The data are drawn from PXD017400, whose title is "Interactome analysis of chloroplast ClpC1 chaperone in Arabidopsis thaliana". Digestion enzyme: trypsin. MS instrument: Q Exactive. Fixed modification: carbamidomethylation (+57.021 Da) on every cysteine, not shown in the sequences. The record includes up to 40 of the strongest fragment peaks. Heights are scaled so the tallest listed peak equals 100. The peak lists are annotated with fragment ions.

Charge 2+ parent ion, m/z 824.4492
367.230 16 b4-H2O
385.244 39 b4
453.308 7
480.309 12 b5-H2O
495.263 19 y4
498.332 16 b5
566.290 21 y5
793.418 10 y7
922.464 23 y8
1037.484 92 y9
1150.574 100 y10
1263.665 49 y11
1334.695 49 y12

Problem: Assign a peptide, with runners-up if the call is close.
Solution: SLLALLDENIANAYK (confidence 99%)

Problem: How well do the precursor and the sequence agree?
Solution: Theory gives m/z 824.4512; the error is then -2.5 ppm.